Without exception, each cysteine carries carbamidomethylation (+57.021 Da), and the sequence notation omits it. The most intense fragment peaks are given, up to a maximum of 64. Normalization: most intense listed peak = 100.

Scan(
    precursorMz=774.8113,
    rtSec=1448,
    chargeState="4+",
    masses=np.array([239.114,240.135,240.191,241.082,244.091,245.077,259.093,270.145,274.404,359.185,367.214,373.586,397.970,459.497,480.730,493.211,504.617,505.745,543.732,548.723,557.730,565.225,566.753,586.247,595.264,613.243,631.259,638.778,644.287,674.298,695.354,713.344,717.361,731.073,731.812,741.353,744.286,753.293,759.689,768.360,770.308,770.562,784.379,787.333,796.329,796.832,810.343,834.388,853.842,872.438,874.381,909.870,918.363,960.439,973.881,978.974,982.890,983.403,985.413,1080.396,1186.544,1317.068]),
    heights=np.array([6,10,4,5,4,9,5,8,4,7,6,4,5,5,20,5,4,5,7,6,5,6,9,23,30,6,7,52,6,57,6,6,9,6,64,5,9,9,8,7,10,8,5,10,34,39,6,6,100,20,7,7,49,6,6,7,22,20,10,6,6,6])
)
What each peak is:
  717.361 y5
  359.185 y5^2
  960.439 y7 +QD
  480.730 y7^2
  566.753 y9^2 +GD
  595.264 y10^2 +G
  638.778 y11^2 +S
  674.298 y12^2 +A
  731.812 y13^2 +D
  796.329 y14^2 +E
  853.842 y15^2 +D
  918.363 y16^2 +E
  874.381 b7
  631.259 b10^2 +EEE
  753.293 b12^2 +ED
  787.333 y14-18^2
  909.870 y16-17^2
  240.135 b2-18
  741.353 b6-18
  985.413 b8-18
  493.211 b8-18^2
  557.730 b9-18^2
  744.286 b12-18^2
  973.881 b17-18^2
  770.308 prec-18^4
  770.562 prec-17^4
  241.082 int. EE-18
  244.091 int. DQ
  245.077 int. ED
  259.093 int. EE
  796.832 y14^2 iso1
What it could be: {"EKEKEDDEEEEDEDASGGDQDQEERR": 0.90}
Precursor mass error: -1.1 ppm
Measured neutral mass: 3095.216 Da

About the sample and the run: Sample organism: Homo sapiens. Recorded for this sample: material: lung tissue; clinical group: lung adenocarcinoma tumor; method: nanoLC-MS/MS, Q Exactive Plus, data-dependent, label-free. Enzymatic digestion was performed using trypsin. Tandem mass spectra were obtained by HCD.